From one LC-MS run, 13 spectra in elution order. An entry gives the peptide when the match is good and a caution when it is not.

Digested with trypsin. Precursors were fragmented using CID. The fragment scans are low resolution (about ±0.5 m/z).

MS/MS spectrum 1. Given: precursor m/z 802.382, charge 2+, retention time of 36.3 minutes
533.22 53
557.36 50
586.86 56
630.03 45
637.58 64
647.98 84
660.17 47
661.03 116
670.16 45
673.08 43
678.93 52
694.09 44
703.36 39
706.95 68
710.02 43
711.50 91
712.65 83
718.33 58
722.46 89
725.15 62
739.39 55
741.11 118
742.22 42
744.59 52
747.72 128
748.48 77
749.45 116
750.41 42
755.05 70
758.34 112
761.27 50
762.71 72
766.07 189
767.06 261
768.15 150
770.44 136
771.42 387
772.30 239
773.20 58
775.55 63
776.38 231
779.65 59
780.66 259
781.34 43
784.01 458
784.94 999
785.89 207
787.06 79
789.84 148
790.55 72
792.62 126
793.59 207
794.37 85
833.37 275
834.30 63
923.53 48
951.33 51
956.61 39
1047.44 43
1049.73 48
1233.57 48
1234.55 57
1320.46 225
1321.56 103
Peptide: (cam)-LLSGEDVGQDEGATR (0.75)
Matched peaks: 533.22 -> y_5, 557.36 -> b_5, 661.03 -> y_13 2+, 758.34 -> y_7-H2O, 771.42 -> b_7, 772.30 -> b_7 isotope, 776.38 -> y_7, 793.59 -> p-H2O 2+, 833.37 -> y_8, 834.30 -> y_8 isotope, 956.61 -> b_9, 1047.44 -> y_10, 1233.57 -> y_12, 1320.46 -> y_13, 1321.56 -> y_13 isotope

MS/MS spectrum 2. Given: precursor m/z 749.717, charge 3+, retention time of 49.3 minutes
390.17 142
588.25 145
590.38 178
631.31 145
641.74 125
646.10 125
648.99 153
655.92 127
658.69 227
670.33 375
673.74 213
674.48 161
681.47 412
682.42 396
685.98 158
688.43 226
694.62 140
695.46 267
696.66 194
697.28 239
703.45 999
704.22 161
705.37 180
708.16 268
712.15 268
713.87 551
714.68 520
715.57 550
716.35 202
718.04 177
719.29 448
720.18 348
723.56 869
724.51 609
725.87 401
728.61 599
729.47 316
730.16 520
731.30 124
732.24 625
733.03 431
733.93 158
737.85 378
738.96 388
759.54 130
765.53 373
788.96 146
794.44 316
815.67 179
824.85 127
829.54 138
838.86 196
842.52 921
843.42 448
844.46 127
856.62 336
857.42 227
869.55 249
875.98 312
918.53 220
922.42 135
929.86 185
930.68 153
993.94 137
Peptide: none found

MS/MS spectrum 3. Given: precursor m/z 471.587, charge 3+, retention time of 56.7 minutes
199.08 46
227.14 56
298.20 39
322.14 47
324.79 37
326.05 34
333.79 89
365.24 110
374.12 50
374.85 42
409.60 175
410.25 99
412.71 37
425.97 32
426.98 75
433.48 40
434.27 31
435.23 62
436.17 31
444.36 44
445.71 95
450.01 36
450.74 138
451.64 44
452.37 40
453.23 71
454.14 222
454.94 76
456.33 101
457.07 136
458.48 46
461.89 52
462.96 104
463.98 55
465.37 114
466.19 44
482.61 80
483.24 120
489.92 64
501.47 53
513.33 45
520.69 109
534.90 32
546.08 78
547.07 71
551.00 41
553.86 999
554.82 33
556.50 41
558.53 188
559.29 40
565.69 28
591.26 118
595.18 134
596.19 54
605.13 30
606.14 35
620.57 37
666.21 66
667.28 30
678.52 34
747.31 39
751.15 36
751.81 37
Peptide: (cam)-GRYLTVAC(cam)IFR (0.50)
Matched peaks: 322.14 -> y_2, 333.79 -> y_5 2+, 365.24 -> b_6-H2O 2+, 409.60 -> b_7 2+, 435.23 -> y_3, 595.18 -> y_4, 596.19 -> y_4 isotope, 666.21 -> y_5, 667.28 -> y_5 isotope, 747.31 -> b_6

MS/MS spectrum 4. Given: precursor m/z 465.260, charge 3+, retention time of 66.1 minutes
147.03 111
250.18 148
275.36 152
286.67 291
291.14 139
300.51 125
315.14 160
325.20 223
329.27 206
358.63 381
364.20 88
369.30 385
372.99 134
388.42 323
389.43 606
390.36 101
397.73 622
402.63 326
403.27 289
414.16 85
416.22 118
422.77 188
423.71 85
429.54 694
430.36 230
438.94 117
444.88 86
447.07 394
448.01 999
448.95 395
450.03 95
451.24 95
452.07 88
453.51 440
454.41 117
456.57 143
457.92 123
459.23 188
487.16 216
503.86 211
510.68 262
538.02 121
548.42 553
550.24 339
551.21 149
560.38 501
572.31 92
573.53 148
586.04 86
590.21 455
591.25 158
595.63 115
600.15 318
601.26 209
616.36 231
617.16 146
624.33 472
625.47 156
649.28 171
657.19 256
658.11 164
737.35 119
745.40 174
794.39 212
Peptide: (cam)-HLLEVEDLLQK (0.50); else H(cam)LLEVEDLLQK (0.15); else HLLE(cam)VEDLLQK (0.05)
Matched peaks (top candidate): 147.03 -> y_1, 275.36 -> y_2, 325.20 -> b_5 2+, 388.42 -> y_3, 403.27 -> b_3-H2O, 422.77 -> y_7 2+, 447.07 -> b_7 2+, 487.16 -> y_8 2+, 503.86 -> b_8 2+, 550.24 -> b_4, 551.21 -> b_4 isotope, 560.38 -> b_9 2+, 600.15 -> y_10 2+, 616.36 -> y_5, 624.33 -> b_10 2+, 649.28 -> b_5, 745.40 -> y_6

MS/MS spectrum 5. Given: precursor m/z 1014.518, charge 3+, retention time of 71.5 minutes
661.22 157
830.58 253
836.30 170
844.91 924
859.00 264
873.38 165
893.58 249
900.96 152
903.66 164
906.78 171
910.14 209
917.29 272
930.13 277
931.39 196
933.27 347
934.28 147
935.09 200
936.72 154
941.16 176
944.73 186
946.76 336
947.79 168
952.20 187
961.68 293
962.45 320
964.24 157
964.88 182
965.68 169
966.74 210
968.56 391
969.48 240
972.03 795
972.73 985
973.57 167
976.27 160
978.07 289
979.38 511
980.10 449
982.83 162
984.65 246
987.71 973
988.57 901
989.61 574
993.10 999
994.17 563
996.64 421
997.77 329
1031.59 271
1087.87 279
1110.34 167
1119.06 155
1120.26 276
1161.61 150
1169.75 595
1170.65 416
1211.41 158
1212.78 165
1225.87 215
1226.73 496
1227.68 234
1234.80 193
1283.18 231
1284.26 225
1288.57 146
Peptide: not identified

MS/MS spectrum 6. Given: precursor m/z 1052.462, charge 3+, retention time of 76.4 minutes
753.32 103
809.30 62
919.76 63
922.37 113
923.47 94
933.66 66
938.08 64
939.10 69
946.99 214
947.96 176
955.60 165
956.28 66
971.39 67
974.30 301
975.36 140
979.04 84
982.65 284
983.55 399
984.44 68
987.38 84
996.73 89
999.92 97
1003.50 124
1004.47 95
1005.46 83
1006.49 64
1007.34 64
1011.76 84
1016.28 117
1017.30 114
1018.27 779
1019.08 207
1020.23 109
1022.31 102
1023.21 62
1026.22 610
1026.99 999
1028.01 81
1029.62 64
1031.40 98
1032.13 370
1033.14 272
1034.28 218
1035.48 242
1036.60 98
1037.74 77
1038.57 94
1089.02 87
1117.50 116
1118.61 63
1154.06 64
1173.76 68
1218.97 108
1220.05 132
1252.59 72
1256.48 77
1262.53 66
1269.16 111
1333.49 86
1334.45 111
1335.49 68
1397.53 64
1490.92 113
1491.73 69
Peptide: MTEEEVEMLVAGHEDSN(deam)GC(cam)INYEELVR with an M+1 precursor (0.55)
Matched peaks: 922.37 -> y_7, 938.08 -> y_16-H2O 2+, 946.99 -> y_16 2+, 971.39 -> b_18-H2O 2+, 982.65 -> y_17 2+, 1032.13 -> y_18 2+, 1035.48 -> y_8, 1036.60 -> y_8 isotope, 1154.06 -> y_20 2+, 1218.97 -> y_21 2+, 1252.59 -> y_10, 1262.53 -> b_11, 1490.92 -> b_26 2+

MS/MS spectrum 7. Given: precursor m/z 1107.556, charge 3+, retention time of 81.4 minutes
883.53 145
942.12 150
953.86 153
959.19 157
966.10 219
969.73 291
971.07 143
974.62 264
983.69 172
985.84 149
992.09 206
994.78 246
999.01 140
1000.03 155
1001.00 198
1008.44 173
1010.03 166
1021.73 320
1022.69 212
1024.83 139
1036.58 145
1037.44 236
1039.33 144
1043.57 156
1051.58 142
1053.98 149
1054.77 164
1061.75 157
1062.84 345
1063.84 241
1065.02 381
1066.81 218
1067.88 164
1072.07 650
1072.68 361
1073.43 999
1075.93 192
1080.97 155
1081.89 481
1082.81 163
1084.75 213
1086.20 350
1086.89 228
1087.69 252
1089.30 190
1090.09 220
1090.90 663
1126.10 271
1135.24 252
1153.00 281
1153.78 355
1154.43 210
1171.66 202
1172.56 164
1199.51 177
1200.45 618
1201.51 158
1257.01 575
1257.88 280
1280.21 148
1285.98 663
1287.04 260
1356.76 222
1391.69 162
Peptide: QFYVAAQGILWNYHPEPTDPSLNSIPSFK with an M+1 precursor (0.35)
Matched peaks: 883.53 -> y_16 2+, 1171.66 -> y_20 2+, 1257.01 -> y_22 2+, 1391.69 -> b_12 or y_25 2+

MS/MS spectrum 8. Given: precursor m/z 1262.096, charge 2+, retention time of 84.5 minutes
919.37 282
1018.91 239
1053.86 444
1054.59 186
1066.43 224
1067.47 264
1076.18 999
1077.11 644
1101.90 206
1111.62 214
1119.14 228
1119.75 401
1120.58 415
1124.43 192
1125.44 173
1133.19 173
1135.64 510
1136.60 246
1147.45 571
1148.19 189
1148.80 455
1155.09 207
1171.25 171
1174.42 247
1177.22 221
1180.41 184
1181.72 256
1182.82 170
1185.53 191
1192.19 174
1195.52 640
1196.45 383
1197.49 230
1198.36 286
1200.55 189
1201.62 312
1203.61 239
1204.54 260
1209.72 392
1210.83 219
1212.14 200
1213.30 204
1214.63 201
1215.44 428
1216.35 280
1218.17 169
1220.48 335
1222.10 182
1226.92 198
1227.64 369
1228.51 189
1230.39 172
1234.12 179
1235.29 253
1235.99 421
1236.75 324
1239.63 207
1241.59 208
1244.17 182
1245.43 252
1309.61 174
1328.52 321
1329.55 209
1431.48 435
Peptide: (cam)-DLSPQDQFNLIEFSGEANQWK (0.35)
Matched peaks: 919.37 -> y_8, 1066.43 -> y_9, 1076.18 -> y_18 2+, 1119.75 -> y_19 2+, 1195.52 -> y_10, 1196.45 -> y_10 isotope, 1215.44 -> b_10, 1216.35 -> b_10 isotope, 1328.52 -> b_11, 1329.55 -> b_11 isotope

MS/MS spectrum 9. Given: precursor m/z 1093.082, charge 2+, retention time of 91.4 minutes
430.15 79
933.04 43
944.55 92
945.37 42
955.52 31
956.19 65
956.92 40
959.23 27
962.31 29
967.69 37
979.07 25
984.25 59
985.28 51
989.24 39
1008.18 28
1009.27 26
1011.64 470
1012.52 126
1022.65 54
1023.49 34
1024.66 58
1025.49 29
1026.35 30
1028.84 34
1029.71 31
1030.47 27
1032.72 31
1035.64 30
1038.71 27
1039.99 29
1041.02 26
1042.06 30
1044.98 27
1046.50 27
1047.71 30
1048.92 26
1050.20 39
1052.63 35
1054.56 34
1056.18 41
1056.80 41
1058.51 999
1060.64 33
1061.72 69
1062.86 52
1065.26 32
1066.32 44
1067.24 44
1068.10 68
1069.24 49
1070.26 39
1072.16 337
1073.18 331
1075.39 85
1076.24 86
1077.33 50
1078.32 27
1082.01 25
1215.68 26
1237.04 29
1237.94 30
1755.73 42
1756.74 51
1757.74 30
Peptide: (cam)-IGNILDLC(cam)TALSALSGVPADK (0.35)
Matched peaks: 430.15 -> y_4, 944.55 -> y_10, 945.37 -> y_10 isotope, 956.19 -> b_8, 1755.73 -> b_17, 1756.74 -> b_17 isotope

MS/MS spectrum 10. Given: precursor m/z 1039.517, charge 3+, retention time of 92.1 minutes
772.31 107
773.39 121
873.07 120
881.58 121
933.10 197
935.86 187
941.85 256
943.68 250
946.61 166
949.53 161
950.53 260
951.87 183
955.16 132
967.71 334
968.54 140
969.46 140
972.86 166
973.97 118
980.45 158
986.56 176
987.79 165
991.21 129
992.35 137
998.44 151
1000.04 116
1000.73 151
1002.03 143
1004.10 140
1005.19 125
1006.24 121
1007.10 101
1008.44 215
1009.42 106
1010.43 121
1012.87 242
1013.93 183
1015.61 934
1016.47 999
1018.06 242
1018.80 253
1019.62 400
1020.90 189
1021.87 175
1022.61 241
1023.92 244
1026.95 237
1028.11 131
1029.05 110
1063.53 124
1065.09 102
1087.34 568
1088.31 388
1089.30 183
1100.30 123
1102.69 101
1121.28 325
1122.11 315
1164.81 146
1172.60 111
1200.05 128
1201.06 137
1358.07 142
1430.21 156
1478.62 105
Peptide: (cam)-KEAVGDDESVPENVLNFDDLTADALAALK (0.25)
Matched peaks: 772.31 -> b_7 or y_8, 986.56 -> y_10, 1008.44 -> b_18 2+, 1015.61 -> y_19 2+, 1065.09 -> y_20 2+, 1087.34 -> b_10, 1088.31 -> b_10 isotope

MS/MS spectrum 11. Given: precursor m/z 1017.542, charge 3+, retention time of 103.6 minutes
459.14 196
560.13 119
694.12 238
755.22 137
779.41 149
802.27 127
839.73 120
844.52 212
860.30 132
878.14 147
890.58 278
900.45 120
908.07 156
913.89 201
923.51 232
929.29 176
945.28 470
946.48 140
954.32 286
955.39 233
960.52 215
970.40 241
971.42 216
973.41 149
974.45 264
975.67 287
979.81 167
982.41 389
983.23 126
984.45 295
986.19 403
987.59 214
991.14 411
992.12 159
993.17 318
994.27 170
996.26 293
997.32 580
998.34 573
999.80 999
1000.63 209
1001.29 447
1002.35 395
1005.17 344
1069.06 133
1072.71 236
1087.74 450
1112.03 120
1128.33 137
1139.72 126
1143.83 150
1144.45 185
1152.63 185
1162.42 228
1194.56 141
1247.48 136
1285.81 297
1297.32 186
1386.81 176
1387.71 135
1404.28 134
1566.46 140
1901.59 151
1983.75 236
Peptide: SYALGSISVGNLPEYLPFVLQEITSQPK (0.85)
Matched intensity: 17%
Matched peaks: 459.14 -> y_4, 560.13 -> y_5, 694.12 -> y_12 2+, 779.41 -> b_8, 802.27 -> y_7, 945.28 -> y_16 2+, 1001.29 -> y_17 2+, 1144.45 -> b_12-H2O, 1162.42 -> b_12, 1386.81 -> y_12, 1387.71 -> y_12 isotope, 1404.28 -> b_26 2+

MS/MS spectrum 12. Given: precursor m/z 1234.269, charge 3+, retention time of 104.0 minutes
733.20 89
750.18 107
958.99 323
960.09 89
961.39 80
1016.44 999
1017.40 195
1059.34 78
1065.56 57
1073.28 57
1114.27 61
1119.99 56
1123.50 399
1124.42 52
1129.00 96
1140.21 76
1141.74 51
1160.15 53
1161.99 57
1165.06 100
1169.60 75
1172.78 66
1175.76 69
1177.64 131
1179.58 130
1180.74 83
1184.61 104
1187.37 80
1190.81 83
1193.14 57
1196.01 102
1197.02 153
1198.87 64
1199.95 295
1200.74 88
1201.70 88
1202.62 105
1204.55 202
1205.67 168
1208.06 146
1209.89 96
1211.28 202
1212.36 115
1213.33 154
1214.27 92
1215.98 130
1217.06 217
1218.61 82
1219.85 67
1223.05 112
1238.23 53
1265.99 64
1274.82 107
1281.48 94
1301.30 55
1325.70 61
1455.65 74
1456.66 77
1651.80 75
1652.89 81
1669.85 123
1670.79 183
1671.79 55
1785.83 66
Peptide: TLPYLVSNVIELLDVDPNDQEEDGAN(deam)IDLDSQR (0.80); else TLPYLVSNVIELLDVDPNDQEEDGANIDLDSQ(deam)R (0.05)
Matched peaks (top candidate): 733.20 -> y_6, 958.99 -> y_17 2+, 961.39 -> y_8, 1016.44 -> y_18 2+, 1119.99 -> b_20 2+, 1123.50 -> y_20 2+, 1175.76 -> b_21-H2O 2+, 1184.61 -> b_21 2+, 1201.70 -> a_11, 1204.55 -> y_11, 1205.67 -> y_11 isotope, 1301.30 -> y_23 2+, 1325.70 -> b_12-NH3, 1651.80 -> b_15-H2O, 1652.89 -> b_15-H2O isotope, 1669.85 -> b_15

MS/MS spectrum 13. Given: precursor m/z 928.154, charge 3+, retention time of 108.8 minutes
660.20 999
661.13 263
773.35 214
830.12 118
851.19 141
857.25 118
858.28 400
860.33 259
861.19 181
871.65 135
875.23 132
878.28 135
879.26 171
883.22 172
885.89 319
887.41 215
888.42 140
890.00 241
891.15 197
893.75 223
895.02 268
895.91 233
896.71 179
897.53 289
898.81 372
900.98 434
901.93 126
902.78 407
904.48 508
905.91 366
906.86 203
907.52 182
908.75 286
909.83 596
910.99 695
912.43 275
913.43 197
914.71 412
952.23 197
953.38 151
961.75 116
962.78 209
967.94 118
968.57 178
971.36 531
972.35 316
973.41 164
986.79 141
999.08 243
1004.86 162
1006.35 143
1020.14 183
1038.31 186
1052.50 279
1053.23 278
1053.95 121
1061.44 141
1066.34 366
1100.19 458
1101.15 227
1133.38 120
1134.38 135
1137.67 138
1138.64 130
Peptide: LC(cam)GLEATLIPVLSFEFMSLPSLSEK with an M+1 precursor (0.90)
Matched intensity: 24%
Matched peaks: 660.20 -> y_6, 661.13 -> y_6 isotope, 773.35 -> y_7, 858.28 -> b_8, 860.33 -> y_8, 861.19 -> y_8 isotope, 905.91 -> y_16 2+, 971.36 -> b_9, 972.35 -> b_9 isotope, 1004.86 -> b_18 2+, 1061.44 -> b_19 2+